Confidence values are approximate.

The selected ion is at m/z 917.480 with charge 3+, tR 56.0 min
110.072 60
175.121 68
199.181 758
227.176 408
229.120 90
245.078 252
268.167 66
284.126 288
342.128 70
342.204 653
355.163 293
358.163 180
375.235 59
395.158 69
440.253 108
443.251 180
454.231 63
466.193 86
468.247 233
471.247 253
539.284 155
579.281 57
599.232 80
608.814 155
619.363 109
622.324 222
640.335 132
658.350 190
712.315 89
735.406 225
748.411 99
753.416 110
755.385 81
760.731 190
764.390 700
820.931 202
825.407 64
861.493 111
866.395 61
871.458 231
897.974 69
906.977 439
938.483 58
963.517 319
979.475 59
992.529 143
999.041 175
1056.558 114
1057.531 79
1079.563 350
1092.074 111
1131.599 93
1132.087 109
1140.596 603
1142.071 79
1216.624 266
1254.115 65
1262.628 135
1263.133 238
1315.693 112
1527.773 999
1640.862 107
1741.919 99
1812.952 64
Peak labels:
110.07	imm H
175.12	y1
199.18	a2
227.18	b2
229.12	int(LD)
245.08	int(DE)
284.13	int(PAD)
342.13	int(DEP)
342.20	b3
355.16	int(PADA)
358.16	int(LDE)
375.24	y3
443.25	a4
468.25	int(PADAL)
471.25	b4
539.28	int(PADALA)
608.81	y10++
619.36	y5
658.35	y11++
748.41	y6
755.39	y13-H2O++
764.39	y13++
820.93	y14++
825.41	b8
861.49	y7
871.46	y15++
897.97	y16-H2O++
906.98	y16++
938.48	b9
963.52	y17++
992.53	y8
999.04	y18++
1056.56	y19++
1057.53	b20-H2O++
1079.56	y9
1092.07	y20++
1131.60	y21-H2O++
1132.09	y21-NH3++
1140.60	y21++
1216.62	y10
1254.12	y23-NH3++
1262.63	y23++
1263.13	y23++ isotope
1315.69	y11
1527.77	y13
1640.86	y14
1741.92	y15
1812.95	y16
Top candidate: LLDEPADALATLPDVHSMLEMLVTR (prob. 0.99)
PTMs: none | Formula: C120H200N30O39S2 | Intensity explained: 86% | Bonds covered: 20 of 24 | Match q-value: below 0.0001 | Species: Nitratidesulfovibrio vulgaris | Observed mass: 2749.418 Da

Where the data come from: Species in the dataset: Nitratidesulfovibrio vulgaris str. Hildenborough and Methanococcus maripaludis S2. Experimental condition: material: whole cells; medium: CCMA medium, anaerobic, 37 °C; time: stationary phase. Digested with trypsin. For these measurements the instrument was Orbitrap Exploris 480 and fragmentation was done by HCD.